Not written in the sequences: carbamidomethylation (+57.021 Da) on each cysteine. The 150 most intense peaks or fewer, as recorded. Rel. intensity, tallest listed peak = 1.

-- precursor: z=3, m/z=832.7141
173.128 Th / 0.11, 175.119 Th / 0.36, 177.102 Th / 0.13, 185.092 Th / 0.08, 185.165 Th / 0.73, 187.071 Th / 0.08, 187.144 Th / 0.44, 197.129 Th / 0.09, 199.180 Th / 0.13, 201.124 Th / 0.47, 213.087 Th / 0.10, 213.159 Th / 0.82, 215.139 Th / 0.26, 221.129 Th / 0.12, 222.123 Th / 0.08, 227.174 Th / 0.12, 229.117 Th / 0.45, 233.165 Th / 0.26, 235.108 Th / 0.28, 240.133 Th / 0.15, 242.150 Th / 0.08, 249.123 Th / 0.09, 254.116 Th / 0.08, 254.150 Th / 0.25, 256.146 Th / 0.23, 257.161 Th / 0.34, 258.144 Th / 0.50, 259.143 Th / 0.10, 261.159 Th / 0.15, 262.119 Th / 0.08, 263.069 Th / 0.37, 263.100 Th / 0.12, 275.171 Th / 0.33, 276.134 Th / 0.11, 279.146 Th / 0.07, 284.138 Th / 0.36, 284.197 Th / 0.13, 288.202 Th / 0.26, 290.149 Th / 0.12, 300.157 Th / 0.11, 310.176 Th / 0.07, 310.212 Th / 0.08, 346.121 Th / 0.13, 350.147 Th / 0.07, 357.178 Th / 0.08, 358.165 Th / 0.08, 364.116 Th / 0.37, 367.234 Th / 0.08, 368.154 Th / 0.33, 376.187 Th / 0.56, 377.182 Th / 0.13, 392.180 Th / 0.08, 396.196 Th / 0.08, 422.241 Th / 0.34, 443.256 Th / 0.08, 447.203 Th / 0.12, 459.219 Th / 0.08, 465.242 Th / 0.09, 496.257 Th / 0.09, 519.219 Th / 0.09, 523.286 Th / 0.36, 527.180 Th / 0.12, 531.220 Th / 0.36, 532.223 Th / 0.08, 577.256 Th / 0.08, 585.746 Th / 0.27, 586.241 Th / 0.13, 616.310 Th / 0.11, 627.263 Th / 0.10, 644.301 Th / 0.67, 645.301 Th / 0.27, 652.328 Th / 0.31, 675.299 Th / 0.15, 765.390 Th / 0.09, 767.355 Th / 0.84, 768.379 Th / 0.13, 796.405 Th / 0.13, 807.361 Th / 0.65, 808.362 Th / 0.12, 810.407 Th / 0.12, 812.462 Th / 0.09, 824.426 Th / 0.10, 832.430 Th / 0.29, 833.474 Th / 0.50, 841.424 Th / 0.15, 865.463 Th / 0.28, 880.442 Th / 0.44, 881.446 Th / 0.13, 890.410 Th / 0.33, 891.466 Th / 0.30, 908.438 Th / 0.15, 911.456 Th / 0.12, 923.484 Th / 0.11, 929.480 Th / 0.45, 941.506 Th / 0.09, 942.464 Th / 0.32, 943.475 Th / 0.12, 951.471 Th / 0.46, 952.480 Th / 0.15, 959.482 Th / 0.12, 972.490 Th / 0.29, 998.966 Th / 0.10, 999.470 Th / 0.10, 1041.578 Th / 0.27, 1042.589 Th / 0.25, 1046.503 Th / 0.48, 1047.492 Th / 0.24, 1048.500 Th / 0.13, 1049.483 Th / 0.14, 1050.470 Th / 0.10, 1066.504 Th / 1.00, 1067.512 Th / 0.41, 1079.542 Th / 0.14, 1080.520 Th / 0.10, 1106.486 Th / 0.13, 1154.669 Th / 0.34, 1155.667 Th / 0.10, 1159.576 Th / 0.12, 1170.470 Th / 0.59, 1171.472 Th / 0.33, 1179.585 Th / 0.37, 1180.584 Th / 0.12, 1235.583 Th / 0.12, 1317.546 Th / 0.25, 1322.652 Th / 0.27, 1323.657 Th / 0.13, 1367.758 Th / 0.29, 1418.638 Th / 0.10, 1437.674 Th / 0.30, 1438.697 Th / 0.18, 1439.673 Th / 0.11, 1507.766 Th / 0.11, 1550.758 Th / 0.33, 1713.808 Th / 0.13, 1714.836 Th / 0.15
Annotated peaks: y2 +QK = 275.171, y3 +F = 422.241, y4 +T = 523.286, y5 +E = 652.328, y6 +D = 767.355, y7 +I = 880.442, y8 +A = 951.471, y9 +D = 1066.504, y10 +L = 1179.585, b3 +TEH = 368.154, b4 +Y = 531.220, b5 +L = 644.301, b6 +Y = 807.361, b9 +TM[Oxidation]D = 1170.470, b9^2 = 585.746, b10 +F = 1317.546, y2-H2O = 257.161, y2-NH3 = 258.144, y9-NH3 = 1049.483, b2-H2O = 213.087, b3-H2O = 350.147, b7-H2O = 890.410, b8-H2O^2 = 519.219, a5 = 616.310, internal LDA = 300.157, internal DET = 346.121, internal TM[Oxidation]D = 364.116, internal DFL = 376.187, internal TFQ = 377.182, internal YTM[Oxidation]D = 527.180, b4 M+1 = 532.223, b5 M+1 = 645.301, b6 M+1 = 808.362, y7 M+1 = 881.446, y8 M+1 = 952.480, y9 M+1 = 1067.512, b9 M+1 = 1171.472, y10 M+1 = 1180.584
Rank 1: TEHYLYTM[Oxidation]DFLDAIDETFQK
Match confidence: secure
Lower-ranked matches: -
Molecular formula: C113H162N24O38S
Calculated mass: 2495.1203 Da
Precursor error: +0.1 ppm
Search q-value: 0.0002
Source protein: Isocitrate dehydrogenase [NADP] (DPMN_020982, A0A9D4NM55)
Residues whose order the peaks leave open: T1-H3, T7-D9, Q19-K20

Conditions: Origin (species): Dreissena polymorpha. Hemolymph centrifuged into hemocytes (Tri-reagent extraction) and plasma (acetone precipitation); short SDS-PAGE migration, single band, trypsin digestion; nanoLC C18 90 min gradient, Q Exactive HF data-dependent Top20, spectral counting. Peptides were generated by digestion with trypsin. The instrument was Q Exactive HF.